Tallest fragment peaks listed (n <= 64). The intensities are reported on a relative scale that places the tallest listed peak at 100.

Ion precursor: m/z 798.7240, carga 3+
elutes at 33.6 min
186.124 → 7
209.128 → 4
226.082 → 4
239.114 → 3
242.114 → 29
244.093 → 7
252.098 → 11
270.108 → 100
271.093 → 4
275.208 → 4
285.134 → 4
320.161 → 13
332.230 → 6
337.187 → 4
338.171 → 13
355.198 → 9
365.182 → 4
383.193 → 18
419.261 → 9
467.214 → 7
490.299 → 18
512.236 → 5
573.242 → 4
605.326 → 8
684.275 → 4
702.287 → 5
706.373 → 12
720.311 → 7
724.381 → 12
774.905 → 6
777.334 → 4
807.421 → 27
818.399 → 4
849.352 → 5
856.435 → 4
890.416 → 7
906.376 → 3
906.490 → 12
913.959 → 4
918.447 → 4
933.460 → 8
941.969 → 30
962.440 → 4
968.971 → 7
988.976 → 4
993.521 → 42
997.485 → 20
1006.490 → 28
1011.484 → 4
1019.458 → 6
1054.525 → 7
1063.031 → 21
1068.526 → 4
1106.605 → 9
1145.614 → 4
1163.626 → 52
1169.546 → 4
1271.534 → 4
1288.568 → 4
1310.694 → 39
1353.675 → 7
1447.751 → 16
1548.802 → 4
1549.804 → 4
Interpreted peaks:
y2 +KK: 275.208
y3 +G: 332.230
y4 +S: 419.261
y5 +A: 490.299
y6 +D: 605.326
y7 +T: 706.373
y8 +T: 807.421
y9 +V: 906.490
y10 +S: 993.521
y11 +I: 1106.605
y12 +G: 1163.626
y13 +F: 1310.694
y14 +H: 1447.751
y14(2+): 724.381
y15 +T: 1548.802
y15(2+): 774.905
y16(2+) +Y: 856.435
y18(2+) +GN: 941.969
y19(2+) +E: 1006.490
y20(2+) +I: 1063.031
b2 +(+26)-EN: 270.108
b3 +I: 383.193
b4 +E: 512.236
b11: 1288.568
y12-H2O: 1145.614
y18-NH3(2+): 933.460
y19-H2O(2+): 997.485
y20-NH3(2+): 1054.525
b2-H2O: 252.098
b3-H2O: 365.182
b11-NH3: 1271.534
a2: 242.114
a3: 355.198
internal GK: 186.124
internal TH: 239.114
internal HF: 285.134
y15 13C: 1549.804
Peptide call: (+26)-ENIEGNYTHFGISVTTDASGKK
Chance of being right: 0.90
Modifications: an acetaldehyde adduct on the N-terminus
Precursor mass error: +0.1 ppm
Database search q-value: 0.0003
Protein match: Allergen V5/Tpx-1 family protein (Fjoh_4541, A5FB75)
Species: Flavobacterium johnsoniae
Residues the ladder does not order: E1-N2, G5-N6

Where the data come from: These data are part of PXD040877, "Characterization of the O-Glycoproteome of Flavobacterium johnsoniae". The origin of the sample is Flavobacterium johnsoniae UW101. Recorded for this sample: strain: UW101; extract: SDS-PAGE gel bands, trypsin digest. The digesting enzyme was trypsin. Instrument | Orbitrap Fusion Lumos.